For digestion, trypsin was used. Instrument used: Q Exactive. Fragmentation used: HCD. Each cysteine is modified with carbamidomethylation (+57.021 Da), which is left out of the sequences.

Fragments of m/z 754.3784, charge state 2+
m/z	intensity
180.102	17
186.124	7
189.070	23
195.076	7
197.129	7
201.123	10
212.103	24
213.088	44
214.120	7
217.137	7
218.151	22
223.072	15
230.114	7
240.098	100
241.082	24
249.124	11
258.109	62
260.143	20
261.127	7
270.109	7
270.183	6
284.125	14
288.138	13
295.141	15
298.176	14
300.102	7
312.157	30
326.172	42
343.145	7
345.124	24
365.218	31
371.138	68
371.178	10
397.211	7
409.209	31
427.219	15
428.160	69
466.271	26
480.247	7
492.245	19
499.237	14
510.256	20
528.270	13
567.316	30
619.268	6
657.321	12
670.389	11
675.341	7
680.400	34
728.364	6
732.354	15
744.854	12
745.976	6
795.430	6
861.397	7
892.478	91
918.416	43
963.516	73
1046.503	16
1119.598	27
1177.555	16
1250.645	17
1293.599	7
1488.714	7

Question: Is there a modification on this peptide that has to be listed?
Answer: No reportable modification.

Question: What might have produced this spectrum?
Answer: EQMGVAPDLTTFAK
Confidence: secure, 99%

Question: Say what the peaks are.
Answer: b2-H2O = 240.098 | y8 = 892.478 | y9 = 963.516 | b4-H2O = 428.160 | b3-H2O = 371.138 | b2 = 258.109 | internal PD = 213.088 | internal PDL = 326.172 | y6 = 680.400 | y3 = 365.218 | y5 = 567.316 | y11 = 1119.598 | y4 = 466.271 | b2-NH3 = 241.082 | internal MG = 189.070 | y2 = 218.151 | y12 = 1250.645 | internal PDLT = 427.219 | internal APD = 284.125 | internal MGV = 288.138 | internal PDLTT = 528.270 | internal TF = 249.124 | y2-NH3 = 201.123 | a2 = 230.114 | internal APDL = 397.211 | y7 = 795.430

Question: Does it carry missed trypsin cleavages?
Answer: None.

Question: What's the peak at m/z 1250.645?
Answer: Ion y12 is the peak at m/z 1250.645: the last 12 residues (MGVAPDLTTFAK), charge 1+.

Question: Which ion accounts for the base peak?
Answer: m/z 240.098: b2-H2O, the first 2 residues (EQ), charge 1+ after loss of water.